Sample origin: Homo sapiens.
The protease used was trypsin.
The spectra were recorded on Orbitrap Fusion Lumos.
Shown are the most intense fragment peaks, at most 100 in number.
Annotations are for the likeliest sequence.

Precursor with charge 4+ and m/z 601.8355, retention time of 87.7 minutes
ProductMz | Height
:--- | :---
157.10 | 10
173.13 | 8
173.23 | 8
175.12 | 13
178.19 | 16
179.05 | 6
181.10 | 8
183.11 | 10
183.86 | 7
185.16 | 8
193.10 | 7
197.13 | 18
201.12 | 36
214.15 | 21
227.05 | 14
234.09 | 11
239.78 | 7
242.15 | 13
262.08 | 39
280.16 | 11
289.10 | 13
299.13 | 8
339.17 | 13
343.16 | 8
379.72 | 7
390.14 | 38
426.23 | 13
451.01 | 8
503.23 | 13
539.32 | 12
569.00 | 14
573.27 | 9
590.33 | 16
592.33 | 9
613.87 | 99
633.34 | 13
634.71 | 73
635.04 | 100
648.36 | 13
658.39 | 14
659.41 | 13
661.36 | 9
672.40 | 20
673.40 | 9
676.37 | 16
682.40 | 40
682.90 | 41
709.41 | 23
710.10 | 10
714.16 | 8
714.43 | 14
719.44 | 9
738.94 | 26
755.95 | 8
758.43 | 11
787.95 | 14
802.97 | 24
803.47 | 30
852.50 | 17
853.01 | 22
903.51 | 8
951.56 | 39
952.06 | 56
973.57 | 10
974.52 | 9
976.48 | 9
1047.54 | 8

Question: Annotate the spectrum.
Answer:
175.12,y1 +R
719.44,y6
613.87,y11++
682.40,y12++ +H
738.94,y13++ +L
802.97,y14++ +Q
852.50,y15++ +V
951.56,y17++ +PT
634.71,y17+++
672.40,y18+++ +L
262.08,b2 +TC[+57.0215]
390.14,b3 +Q
503.23,b4 +L
673.40,y12-H2O++
234.09,a2
426.23,PTVQ internal
539.32,PTVQL internal
676.37,PTVQLH internal
635.04,y17+++ M+1
682.90,y12++ M+1
803.47,y14++ M+1
952.06,y17++ M+1

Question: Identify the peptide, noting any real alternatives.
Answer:
#1 TC[+57.0215]QLPTVQLHPSLPLPPRPPR	high

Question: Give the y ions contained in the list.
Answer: y1, y6, y11, y12, y13, y14, y15, y17 and y18.